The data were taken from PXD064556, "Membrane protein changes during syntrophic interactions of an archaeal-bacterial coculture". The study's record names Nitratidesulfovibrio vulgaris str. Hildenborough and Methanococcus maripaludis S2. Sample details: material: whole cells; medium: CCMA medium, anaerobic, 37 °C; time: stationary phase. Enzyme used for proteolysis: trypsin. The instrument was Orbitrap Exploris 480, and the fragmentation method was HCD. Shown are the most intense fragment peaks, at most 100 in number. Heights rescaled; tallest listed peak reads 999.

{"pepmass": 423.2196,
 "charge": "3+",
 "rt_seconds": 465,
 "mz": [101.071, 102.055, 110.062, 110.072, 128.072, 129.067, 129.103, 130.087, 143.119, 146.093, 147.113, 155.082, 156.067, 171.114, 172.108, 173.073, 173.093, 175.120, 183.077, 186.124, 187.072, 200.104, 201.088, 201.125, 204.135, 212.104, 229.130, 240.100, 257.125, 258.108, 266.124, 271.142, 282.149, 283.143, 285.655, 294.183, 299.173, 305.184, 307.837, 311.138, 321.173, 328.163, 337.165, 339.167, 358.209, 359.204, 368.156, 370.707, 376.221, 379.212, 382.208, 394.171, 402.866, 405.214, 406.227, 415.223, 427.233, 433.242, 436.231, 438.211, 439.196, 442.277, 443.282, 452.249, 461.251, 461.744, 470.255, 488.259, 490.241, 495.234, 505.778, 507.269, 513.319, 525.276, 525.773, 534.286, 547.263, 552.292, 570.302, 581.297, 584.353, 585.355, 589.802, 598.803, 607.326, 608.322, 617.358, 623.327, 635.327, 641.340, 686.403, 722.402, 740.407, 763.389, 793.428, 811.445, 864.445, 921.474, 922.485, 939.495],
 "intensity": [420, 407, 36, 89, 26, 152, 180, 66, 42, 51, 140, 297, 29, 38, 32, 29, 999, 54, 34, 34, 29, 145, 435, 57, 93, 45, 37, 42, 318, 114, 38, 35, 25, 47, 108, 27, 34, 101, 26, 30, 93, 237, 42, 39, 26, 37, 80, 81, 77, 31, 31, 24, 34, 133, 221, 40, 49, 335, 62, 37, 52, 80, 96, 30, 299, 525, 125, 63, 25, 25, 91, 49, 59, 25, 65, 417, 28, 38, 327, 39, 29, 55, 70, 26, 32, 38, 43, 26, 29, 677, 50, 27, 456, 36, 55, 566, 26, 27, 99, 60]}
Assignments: Q immonium (101.071); E immonium (102.055); H immonium (110.072); int GA (129.067); y1-H2O (129.103); y1-NH3 (130.087); int AV-CO (143.119); y1 (147.113); int AV (171.114); int AQ-CO (172.108); a2 (173.093); b2-H2O (183.077); y2-H2O (186.124); int EG (187.072); int AQ (200.104); b2 (201.088); y2 (204.135); b3-H2O (240.100); int GAQ (257.125); b3 (258.108); int AHG (266.124); int AQA (271.142); y6++ (285.655); int QAV (299.173); y3 (305.184); b4-H2O (311.138); y7++ (321.173); int GAQA (328.163); int AHGA (337.165); y4-H2O (358.209); y8++ (370.707); y4 (376.221); int AVAH (379.212); y9++ (406.227); y5 (433.242); b5-H2O (439.196); y10-H2O++ (461.251); y10-NH3++ (461.744); y10++ (470.255); y11++ (505.778); y12-H2O++ (525.276); y12-NH3++ (525.773); y12++ (534.286); y6-H2O (552.292); y6 (570.302); y13-H2O++ (589.802); y13++ (598.803); y7-H2O (623.327); y7 (641.340); y8-H2O (722.402); y8 (740.407); y9-H2O (793.428); y9 (811.445); y10-NH3 (922.485)
Assignment: AEGAQAVAHGATGK
Certainty: very strong
Modifications: none | Elemental formula: C52H86N18O19 | Calculated monoisotopic mass: 1266.6317 Da | Matched intensity: 80% | Protein's organism: Nitratidesulfovibrio vulgaris